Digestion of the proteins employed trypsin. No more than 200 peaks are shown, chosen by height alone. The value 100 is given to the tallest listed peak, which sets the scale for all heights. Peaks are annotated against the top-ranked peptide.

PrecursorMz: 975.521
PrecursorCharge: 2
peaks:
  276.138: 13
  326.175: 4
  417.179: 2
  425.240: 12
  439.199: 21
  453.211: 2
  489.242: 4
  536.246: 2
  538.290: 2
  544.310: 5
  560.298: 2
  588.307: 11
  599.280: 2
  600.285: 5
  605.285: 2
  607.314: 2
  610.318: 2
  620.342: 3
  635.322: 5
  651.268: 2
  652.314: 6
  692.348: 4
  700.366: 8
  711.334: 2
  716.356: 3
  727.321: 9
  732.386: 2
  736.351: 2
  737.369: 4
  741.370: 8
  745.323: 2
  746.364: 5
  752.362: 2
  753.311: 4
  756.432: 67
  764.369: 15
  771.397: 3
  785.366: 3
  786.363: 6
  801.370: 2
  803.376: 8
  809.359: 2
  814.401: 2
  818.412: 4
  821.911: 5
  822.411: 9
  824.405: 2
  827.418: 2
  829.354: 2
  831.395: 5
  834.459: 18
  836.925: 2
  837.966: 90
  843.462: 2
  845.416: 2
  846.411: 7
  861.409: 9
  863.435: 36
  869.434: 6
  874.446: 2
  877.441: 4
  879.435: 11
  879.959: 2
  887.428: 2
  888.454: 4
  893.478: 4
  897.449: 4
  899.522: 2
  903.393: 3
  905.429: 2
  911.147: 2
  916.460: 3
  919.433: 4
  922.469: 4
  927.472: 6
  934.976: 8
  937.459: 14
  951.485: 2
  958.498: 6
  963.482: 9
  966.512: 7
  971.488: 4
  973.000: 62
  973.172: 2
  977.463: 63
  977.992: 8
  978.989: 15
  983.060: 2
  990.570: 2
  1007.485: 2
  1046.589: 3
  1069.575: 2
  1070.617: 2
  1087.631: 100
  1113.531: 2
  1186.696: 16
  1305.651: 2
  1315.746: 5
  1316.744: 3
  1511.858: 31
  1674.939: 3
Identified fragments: 276.14 b2, 425.24 PVEV internal, 439.20 b3, 536.25 b4, 544.31 y10^2, 620.34 y5, 635.32 b5, 746.36 b6-H2O, 756.43 y14^2, 764.37 b6, 837.97 y15^2, 845.42 b7-H2O, 846.41 b7-NH3, 863.44 b7, 893.48 y16-NH3^2, 966.51 precursor-H2O^2, 990.57 y9, 1070.62 y10-NH3, 1087.63 y10, 1186.70 y11, 1315.75 y12, 1316.74 y12 13C, 1511.86 y14, 1674.94 y15
What it could be:
1) FQYPVEVPGVTIANFLR	confident
PTMs: none
Chemical formula: C93H140N22O24
Monoisotopic mass: 1949.0411 Da
Cleavages seen: 8 of 16